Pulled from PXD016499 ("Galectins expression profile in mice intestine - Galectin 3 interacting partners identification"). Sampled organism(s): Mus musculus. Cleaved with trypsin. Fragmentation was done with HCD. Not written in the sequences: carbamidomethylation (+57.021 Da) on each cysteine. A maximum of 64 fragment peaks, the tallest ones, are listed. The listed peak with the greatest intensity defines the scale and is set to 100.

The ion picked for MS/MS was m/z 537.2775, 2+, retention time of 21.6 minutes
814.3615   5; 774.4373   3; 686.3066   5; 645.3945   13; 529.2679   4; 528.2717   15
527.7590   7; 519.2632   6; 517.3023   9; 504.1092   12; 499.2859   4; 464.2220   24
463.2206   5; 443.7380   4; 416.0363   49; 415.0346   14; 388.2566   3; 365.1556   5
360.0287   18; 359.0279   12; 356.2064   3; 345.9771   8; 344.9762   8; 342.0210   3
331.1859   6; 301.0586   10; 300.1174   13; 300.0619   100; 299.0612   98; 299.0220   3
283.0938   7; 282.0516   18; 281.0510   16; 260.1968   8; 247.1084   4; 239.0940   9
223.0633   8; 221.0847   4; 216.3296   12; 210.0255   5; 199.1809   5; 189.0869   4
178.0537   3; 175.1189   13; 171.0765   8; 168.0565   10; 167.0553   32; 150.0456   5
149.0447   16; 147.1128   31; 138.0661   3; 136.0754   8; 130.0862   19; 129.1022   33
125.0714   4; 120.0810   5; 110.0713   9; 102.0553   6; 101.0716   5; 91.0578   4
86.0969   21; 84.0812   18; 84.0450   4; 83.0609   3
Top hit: [Acetyl]-QEEKEQIK 0.90
PTMs: acetylation on the N-terminus
Formula: C45H76N12O18
Monoisotopic mass: 1072.5401 Da
Bond coverage: 7 of 7
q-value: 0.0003
Precursor neutral mass: 1072.540 Da
Residues the ladder does not order: none
Peaks accounted for:
- 129.10: y1-H2O
- 147.11: y1
- 464.22: b7^2
- 86.10: L/I immonium
- 130.09: y1-NH3
- 84.08: K-NH3 immonium
- 528.27: parent-H2O^2
- 300.12: b2
- 645.39: y5
- 517.30: y4
- 260.20: y2
- 171.08: b1
- 283.09: b2-NH3
- 102.06: E immonium
- 686.31: b5
- 101.07: Q immonium
- 814.36: b6
- 499.29: y4-H2O
- 443.74: y7-NH3^2
- 84.05: E-H2O immonium
- 774.44: y6
- 388.26: y3